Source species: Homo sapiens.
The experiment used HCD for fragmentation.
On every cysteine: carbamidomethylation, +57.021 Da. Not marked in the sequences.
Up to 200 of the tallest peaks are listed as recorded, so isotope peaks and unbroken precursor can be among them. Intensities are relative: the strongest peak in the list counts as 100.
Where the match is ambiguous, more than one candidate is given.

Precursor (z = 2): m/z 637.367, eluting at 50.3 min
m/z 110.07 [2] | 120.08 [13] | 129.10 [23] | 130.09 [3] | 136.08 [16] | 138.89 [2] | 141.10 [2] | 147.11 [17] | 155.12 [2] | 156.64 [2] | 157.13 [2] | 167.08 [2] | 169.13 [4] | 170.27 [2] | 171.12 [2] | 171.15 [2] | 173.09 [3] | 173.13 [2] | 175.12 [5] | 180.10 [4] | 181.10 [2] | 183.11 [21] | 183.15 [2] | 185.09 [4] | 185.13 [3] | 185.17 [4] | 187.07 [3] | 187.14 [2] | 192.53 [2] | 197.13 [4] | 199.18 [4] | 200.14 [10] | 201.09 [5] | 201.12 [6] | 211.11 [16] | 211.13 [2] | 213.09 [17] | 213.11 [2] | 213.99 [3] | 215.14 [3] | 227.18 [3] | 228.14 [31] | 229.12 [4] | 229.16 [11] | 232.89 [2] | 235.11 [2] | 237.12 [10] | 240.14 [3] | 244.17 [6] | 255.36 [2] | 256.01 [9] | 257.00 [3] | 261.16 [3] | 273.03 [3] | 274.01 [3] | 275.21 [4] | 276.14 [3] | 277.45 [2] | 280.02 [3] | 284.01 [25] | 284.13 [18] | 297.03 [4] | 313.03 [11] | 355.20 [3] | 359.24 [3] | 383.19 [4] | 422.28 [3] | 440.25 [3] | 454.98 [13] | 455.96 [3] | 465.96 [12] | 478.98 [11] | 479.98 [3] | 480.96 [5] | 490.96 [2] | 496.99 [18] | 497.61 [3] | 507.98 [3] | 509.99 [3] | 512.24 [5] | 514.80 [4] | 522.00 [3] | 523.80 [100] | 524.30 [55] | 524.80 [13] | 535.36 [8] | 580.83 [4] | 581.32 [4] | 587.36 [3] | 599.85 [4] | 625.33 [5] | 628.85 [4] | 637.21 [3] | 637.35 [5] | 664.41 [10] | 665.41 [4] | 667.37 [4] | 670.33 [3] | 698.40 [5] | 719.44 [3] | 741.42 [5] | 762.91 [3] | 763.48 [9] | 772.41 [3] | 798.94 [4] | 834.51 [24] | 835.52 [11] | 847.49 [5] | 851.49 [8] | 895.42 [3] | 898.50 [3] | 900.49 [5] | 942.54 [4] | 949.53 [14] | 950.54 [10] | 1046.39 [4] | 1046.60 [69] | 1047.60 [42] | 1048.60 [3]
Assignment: LNPDAVELFKK - very strong, 99%
Formula: C59H96N14O17
Theoretical neutral mass: 1272.7078 Da
Intensity explained: 59%
Precursor neutral mass: 1272.719 Da
Identified fragments: [(120.08, "Imm-F"), (129.10, "y1-H2O"), (130.09, "y1-NH3"), (147.11, "y1"), (171.12, "AV internal"), (185.09, "PD-CO internal"), (187.07, "DA internal"), (200.14, "a2"), (201.12, "VE-CO internal"), (211.11, "b2-NH3"), (213.09, "PD internal"), (228.14, "b2"), (229.12, "VE internal"), (261.16, "LF internal"), (275.21, "y2"), (284.13, "PDA internal"), (383.19, "PDAV internal"), (422.28, "y3"), (512.24, "PDAVE internal"), (514.80, "y9-H2O++"), (523.80, "y9++"), (524.30, "y9++ isotope"), (524.80, "y9++ 2nd isotope"), (535.36, "y4"), (580.83, "y10++"), (625.33, "PDAVEL internal"), (628.85, "parent-NH3++"), (664.41, "y5"), (763.48, "y6"), (834.51, "y7"), (835.52, "y7 isotope"), (949.53, "y8"), (950.54, "y8 isotope"), (1046.60, "y9"), (1047.60, "y9 isotope"), (1048.60, "y9 2nd isotope")]